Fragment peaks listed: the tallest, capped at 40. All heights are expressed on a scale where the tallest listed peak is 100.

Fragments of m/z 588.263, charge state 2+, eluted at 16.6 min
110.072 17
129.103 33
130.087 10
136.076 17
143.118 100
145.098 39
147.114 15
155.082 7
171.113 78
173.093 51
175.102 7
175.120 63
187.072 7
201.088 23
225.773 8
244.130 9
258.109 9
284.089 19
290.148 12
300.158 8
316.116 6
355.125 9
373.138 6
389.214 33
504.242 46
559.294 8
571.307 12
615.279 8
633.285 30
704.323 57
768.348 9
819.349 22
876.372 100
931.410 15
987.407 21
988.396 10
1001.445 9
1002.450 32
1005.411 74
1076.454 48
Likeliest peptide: VAEGDAEDVDR
Estimated confidence: 0.99
Mods: none
Intensity explained: 75%
Order taken from the database: none
Labelled peaks: 143.12 -> a2, 171.11 -> b2, 173.09 -> int AE-CO, 175.12 -> y1, 187.07 -> int EG, 201.09 -> int AE, 258.11 -> int AEG, 290.15 -> y2, 300.16 -> b3, 316.12 -> int DAE, 373.14 -> int AEGD, 389.21 -> y3, 504.24 -> y4, 615.28 -> y5-H2O, 633.29 -> y5, 704.32 -> y6, 819.35 -> y7, 876.37 -> y8, 987.41 -> y9-H2O, 988.40 -> y9-NH3, 1005.41 -> y9, 1076.45 -> y10

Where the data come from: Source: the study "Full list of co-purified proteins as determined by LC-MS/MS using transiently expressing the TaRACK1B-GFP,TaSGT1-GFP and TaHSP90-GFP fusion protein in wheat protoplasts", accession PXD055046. The sample derives from Triticum aestivum. The sample: material: protoplasts; genotype: transient expression of TaSGT1-GFP; treatment: bait TaSGT1-GFP; time: 16 h after transfection; extract: immunoprecipitation eluate. The peptides result from digestion with trypsin. The data were collected using HCD fragmentation.